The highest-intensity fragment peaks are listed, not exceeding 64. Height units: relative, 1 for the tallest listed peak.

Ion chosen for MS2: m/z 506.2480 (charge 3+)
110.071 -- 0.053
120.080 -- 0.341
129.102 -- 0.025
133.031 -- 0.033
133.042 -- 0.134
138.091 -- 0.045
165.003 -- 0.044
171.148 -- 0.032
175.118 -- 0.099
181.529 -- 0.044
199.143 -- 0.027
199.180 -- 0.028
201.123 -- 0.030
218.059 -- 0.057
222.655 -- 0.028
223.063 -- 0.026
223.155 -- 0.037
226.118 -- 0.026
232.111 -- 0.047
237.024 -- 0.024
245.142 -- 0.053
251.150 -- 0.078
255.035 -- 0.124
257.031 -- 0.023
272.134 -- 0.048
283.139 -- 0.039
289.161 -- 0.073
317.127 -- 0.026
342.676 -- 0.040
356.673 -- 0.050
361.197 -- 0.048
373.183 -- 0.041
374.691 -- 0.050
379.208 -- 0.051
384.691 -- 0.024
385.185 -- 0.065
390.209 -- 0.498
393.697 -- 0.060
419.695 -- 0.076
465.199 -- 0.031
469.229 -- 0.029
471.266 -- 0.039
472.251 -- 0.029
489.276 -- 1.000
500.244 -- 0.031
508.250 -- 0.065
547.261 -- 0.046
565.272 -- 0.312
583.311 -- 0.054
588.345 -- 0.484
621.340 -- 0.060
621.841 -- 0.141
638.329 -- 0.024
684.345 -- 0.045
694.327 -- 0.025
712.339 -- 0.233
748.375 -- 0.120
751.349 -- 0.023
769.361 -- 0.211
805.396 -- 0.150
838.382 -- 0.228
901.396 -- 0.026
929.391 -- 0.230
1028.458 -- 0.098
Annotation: y(1) +R (175.118), y(2) +N (289.161), y(3) +T (390.209), y(4) +V (489.276), y(4)^2 (245.142), y(5) +V (588.345), y(6) +C(+57.02) (748.375), y(6)^2 (374.691), y(7) +G (805.396), b(2) +HL (251.150), b(3) +Q (379.208), b(4) +E (508.250), b(5) +G (565.272), b(5)^2 (283.139), b(6) +F (712.339), b(6)^2 (356.673), b(7) +G (769.361), b(7)^2 (385.185), b(8) +C(+57.02) (929.391), b(8)^2 (465.199), b(9) +V (1028.458), y(2)-NH3 (272.134), y(3)-NH3 (373.183), y(4)-H2O (471.266), y(4)-NH3 (472.251), b(3)-H2O (361.197), b(5)-H2O (547.261), b(6)-H2O (694.327), b(7)-H2O (751.349), a(2) (223.155), a(6) (684.345), a(8) (901.396), prec-H2O^3 (500.244), VV-CO internal (171.148), VV internal (199.143), VT internal (201.123), GC(+57.02) internal (218.059), GC(+57.02)V internal (317.127), imm. H (110.071), imm. F (120.080), imm. C(cam) (133.042)
Ranked matches:
1. HLQEGFGC(+57.02)VVTNR [almost certain, 99%]
Chemical formula: C64H101N21O20S
Explained intensity: 80%
Bonds covered: 11 of 12
Protein's organism: Homo sapiens
Measured neutral mass: 1515.722 Da
Specificity: one end was not made by the enzyme
Stretches of unproven order: H1-L2

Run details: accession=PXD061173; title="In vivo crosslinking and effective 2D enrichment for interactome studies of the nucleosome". Sample organism: Homo sapiens. The study improves an in vivo crosslinking mass spectrometry workflow using the azide-tagged crosslinker DSBSO, combining affinity enrichment on DBCO magnetic beads with size exclusion chromatography to map protein-protein interactions. Whole K562 cells or their nuclear extracts were crosslinked in replicates, and several SEC fractions per sample were analysed by LC-MS. Conditions of this sample: strain: K562; material: whole cells; treatment: in vivo crosslinking with DSBSO; dose: 2 mM DSBSO; extract: DBCO bead affinity enrichment of crosslinked peptides, size exclusion fractionation; fraction: SEC fraction 10. Proteolytic enzyme: trypsin. MS instrument: Orbitrap Eclipse | fragmentation: HCD.